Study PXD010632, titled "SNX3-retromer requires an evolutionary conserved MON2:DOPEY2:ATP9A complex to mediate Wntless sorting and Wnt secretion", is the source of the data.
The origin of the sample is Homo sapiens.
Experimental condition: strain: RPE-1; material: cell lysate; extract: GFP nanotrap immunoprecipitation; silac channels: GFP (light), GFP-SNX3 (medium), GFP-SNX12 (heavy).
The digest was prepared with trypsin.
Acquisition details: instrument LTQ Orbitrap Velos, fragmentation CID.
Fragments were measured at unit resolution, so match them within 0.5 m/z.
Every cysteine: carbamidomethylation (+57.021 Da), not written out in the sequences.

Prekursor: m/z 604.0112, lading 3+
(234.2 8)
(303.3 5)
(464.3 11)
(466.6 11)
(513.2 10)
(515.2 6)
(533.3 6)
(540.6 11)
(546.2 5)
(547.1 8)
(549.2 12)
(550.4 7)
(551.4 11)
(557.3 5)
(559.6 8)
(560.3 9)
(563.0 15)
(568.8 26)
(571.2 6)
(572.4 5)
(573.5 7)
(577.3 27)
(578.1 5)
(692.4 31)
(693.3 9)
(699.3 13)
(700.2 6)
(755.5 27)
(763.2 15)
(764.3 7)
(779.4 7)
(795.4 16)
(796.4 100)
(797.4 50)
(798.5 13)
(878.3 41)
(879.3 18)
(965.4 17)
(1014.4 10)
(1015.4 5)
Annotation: 513.2: y4 | 699.3: y6 | 796.4: y7 | 466.6: y8^2+ | 559.6: y10^2+ | 464.3: b4 | 577.3: b5 | 692.4: b6 | 878.3: b8 | 1014.4: b9 | 779.4: y7-17 | 547.1: b10-18^2+ | 578.1: b5 isotope | 693.3: b6 isotope | 700.2: y6 isotope | 797.4: y7 isotope | 879.3: b8 isotope | 1015.4: b9 isotope
Candidate: R[Label:13C(6)15N(4)]TPVIDADK[Label:13C(6)15N(2)]PVSSQLR[Label:13C(6)15N(4)]
Estimated probability: 99%
PTMs: a heavy SILAC label on R1, a heavy SILAC label on K9 and a heavy SILAC label on R16; Molecular formula: C58[13C]18H132N14[15N]10O25; Matched intensity: 61%; Cleavages seen: 7 of 15; Neutral mass: 1809.012 Da